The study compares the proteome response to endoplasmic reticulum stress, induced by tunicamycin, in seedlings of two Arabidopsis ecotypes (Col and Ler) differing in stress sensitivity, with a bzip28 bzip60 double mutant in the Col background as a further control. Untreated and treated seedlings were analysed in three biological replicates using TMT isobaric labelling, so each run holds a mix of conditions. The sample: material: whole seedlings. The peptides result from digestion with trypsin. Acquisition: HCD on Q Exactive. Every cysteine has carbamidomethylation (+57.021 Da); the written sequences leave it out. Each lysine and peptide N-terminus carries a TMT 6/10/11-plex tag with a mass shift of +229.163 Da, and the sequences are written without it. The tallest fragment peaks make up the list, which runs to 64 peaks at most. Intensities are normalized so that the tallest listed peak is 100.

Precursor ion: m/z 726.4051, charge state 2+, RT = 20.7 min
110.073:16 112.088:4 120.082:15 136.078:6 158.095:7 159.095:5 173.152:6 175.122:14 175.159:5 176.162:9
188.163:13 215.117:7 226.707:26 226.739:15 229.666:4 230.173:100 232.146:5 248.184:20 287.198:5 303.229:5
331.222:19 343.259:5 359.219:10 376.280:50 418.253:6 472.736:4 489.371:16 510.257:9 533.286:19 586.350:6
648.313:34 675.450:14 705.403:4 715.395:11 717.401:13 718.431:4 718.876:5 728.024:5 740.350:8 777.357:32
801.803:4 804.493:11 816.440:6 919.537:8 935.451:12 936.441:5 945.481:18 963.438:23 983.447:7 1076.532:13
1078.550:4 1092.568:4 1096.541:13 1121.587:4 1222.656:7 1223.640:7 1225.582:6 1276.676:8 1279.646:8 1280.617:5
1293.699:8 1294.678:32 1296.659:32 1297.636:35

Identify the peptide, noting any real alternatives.
TSDDEWIK
Assignment confidence: firm, 99%
Lower-ranked matches: -

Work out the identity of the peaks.
m/z 159.095: Imm-W
m/z 230.173: intact tag
m/z 303.229: a(1)
m/z 331.222: b(1)
m/z 376.280: y(1)
m/z 418.253: b(2)
m/z 489.371: y(2)
m/z 533.286: b(3)
m/z 648.313: b(4)
m/z 675.450: y(3)
m/z 717.401: precursor-18^2
m/z 777.357: b(5)
m/z 804.493: y(4)
m/z 919.537: y(5)
m/z 935.451: a(6)
m/z 936.441: a(6) M+1
m/z 963.438: b(6)
m/z 1076.532: b(7)
m/z 1121.587: y(7)

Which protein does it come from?
Carboxylesterase 20 (CXE20, Q9LVB8), residues 145 to 152 (not unique: other genes encoding it, 2).

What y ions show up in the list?
y1, y2, y3, y4, y5 and y7.